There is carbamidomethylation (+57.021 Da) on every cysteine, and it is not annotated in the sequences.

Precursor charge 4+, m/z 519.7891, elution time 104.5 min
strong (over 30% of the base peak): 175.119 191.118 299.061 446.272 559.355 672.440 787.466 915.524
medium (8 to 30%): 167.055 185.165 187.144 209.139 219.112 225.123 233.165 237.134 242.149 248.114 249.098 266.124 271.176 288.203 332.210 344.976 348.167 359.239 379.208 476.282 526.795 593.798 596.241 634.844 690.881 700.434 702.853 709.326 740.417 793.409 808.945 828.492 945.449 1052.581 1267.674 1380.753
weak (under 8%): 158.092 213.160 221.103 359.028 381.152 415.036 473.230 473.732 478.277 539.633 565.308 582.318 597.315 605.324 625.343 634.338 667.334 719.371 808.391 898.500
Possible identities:
1. AFLQHVLSQHQDLLSAIR | 99%
Modifications: none
Calculated monoisotopic mass: 2075.1276 Da
Precursor error: -0.2 ppm
Explained intensity: 71%
Bonds covered: 15 of 17
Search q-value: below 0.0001
Source protein: ATP synthase subunit alpha (atp5fa1, A0A8C4ECD8)
Location: 514-531
Residues whose order the peaks leave open: A1-F2, S8-Q9
Peak identities: {"y1": 175.119, "y2": 288.203, "y3": 359.239, "y4": 446.272, "y5": 559.355, "y6": 672.440, "y7": 787.466, "y8": 915.524, "y9": 1052.581, "y9²⁺": 526.795, "y11": 1267.674, "y11²⁺": 634.338, "y12": 1380.753, "y12²⁺": 690.881, "y13²⁺": 740.417, "y14²⁺": 808.945, "y14³⁺": 539.633, "y15³⁺": 582.318, "b2": 219.112, "b5": 597.315, "b12²⁺": 702.853, "y1-NH3": 158.092, "y2-NH3": 271.176, "y8-NH3": 898.500, "a2": 191.118, "internal VL-CO": 185.165, "internal HV-CO": 209.139, "internal VL": 213.160, "internal HV": 237.134, "internal LQ": 242.149, "internal QH": 266.124, "internal LQH": 379.208, "internal HQD": 381.152, "internal LQHV": 478.277, "y11²⁺ 13C": 634.844}

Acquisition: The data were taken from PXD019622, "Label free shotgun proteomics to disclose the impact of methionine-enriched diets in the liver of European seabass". Biological source: Dicentrarchus labrax. Recorded for this sample: material: liver; time: 85 days of feeding. The digesting enzyme was trypsin. The experiment used Q Exactive as its mass spectrometer.